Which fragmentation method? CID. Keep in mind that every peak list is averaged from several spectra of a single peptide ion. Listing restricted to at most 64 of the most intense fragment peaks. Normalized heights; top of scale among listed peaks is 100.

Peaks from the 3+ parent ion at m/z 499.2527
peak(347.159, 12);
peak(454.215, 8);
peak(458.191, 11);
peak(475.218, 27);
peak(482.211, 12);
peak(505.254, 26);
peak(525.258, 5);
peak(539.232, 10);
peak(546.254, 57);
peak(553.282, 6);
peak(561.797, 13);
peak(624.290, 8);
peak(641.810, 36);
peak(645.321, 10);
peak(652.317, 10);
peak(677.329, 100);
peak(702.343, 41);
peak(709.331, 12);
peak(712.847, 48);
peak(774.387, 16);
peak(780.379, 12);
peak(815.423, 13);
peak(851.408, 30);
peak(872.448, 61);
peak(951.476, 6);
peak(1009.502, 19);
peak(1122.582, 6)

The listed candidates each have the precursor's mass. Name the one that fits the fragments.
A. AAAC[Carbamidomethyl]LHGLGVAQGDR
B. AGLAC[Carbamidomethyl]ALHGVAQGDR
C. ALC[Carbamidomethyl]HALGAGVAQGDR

A, peptide AAAC[Carbamidomethyl]LHGLGVAQGDR. Matched b and y ions per candidate: 16 for A, 7 for B and 8 for C.

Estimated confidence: 0.99
Fragment ions: 347.159 y3, 475.218 y4, 546.254 y5, 645.321 y6, 702.343 y7, 815.423 y8, 872.448 y9, 1009.502 y10, 505.254 y10²⁺, 1122.582 y11, 561.797 y11²⁺, 641.810 y12²⁺, 677.329 y13²⁺, 712.847 y14²⁺, 624.290 b6, 851.408 b9, 458.191 y4-NH3, 553.282 y11-NH3²⁺, 482.211 internal AC[Carbamidomethyl]LH